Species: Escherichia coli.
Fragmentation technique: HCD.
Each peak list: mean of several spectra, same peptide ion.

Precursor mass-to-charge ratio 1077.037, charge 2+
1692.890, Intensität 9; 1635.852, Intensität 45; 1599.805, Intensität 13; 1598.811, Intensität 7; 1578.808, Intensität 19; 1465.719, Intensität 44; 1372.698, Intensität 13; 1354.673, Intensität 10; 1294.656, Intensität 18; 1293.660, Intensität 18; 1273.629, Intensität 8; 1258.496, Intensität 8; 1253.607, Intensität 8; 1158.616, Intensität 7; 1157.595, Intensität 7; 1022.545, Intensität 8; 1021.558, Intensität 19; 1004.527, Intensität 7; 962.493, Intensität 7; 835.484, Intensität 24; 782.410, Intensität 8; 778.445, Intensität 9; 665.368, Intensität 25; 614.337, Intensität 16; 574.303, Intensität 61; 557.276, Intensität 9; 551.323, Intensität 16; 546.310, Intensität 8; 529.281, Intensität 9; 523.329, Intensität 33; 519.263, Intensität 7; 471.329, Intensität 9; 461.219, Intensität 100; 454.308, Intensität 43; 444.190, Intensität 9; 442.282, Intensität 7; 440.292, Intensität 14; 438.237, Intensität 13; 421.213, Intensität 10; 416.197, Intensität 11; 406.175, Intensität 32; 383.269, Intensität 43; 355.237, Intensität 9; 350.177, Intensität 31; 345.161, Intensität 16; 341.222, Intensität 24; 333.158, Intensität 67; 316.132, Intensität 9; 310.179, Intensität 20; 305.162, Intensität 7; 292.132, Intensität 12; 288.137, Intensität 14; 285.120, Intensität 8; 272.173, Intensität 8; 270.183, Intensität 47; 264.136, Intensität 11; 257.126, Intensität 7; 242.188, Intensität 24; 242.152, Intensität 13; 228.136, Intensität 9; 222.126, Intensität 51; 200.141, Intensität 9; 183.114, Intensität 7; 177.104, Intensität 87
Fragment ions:
| m/z | ion |
|---|---|
| 310.18 | y2 |
| 438.24 | y3 |
| 551.32 | y4 |
| 665.37 | y5 |
| 778.45 | y6 |
| 835.48 | y7 |
| 1021.56 | y8 |
| 1293.66 | y11 |
| 1465.72 | y13 |
| 1578.81 | y14 |
| 421.21 | y3-NH3 |
| 1004.53 | y8-NH3 |
| 316.13 | b2-H2O |
| 444.19 | b3-H2O |
| 557.28 | b4-H2O |
| 1022.55 | y8 M+1 |
| 1294.66 | y11 M+1 |
Best match: (+58.01)-FQQLLGDGSQWGLNLQYK - almost certain, 99%
Formula: C98H145N25O30
Calculated mass: 2152.0589 Da
Intensity explained: 22%
Protein match: Glucose-1-phosphate thymidylyltransferase 1 (rfbA, P37744)
Residues: 64-81
Taxon: Escherichia coli